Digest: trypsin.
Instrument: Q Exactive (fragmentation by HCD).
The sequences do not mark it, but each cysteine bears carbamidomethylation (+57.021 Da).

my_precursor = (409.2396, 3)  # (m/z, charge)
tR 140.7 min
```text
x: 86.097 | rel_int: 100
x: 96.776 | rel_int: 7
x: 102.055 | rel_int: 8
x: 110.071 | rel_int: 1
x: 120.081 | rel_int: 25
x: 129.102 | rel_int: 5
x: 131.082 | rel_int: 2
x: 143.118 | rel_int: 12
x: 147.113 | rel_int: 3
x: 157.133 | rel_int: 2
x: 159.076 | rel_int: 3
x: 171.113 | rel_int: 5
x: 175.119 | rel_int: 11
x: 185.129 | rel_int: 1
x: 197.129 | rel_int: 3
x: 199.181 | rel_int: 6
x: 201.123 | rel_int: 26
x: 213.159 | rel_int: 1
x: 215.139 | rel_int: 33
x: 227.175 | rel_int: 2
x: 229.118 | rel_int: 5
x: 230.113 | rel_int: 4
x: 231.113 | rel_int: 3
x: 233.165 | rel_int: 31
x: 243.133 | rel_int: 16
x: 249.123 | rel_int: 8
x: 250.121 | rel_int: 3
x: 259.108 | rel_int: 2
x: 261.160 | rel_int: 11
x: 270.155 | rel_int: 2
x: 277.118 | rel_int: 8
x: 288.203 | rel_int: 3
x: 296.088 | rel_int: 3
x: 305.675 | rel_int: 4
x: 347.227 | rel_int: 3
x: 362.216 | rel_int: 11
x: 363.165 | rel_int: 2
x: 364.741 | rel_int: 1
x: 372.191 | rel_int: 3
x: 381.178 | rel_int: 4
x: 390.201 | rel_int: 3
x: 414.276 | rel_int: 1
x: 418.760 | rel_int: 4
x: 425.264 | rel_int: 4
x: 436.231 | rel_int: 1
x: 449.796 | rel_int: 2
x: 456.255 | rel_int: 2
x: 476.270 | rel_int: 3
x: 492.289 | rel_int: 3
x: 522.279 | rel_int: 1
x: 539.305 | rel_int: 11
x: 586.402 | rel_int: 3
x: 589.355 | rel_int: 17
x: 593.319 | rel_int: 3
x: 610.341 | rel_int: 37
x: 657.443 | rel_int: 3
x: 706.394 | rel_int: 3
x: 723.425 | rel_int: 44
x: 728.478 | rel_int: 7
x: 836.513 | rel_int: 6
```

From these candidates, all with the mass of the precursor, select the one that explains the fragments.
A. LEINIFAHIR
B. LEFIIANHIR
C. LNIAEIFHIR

Selected: B, LEFIIANHIR. Matches among the b and y ions: 5 for A, 14 for B and 3 for C.

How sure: firm
Peak labels:
86.097 imm(L/I)
102.055 imm(E)
110.071 imm(H)
120.081 imm(F)
157.133 internal IA-CO
175.119 y1
185.129 internal IA
199.181 internal II-CO
215.139 a2
227.175 internal II
233.165 internal FI-CO
243.133 b2
249.123 internal EF-CO
259.108 internal EF-H2O
261.160 internal FI
270.155 y4²⁺
277.118 internal EF
288.203 y2
305.675 y5²⁺
362.216 y6²⁺
372.191 b3-H2O
390.201 b3
418.760 y7²⁺
425.264 y3
436.231 internal IANH
492.289 y8²⁺
522.279 y4-NH3
539.305 y4
593.319 y5-NH3
610.341 y5
706.394 y6-NH3
723.425 y6
836.513 y7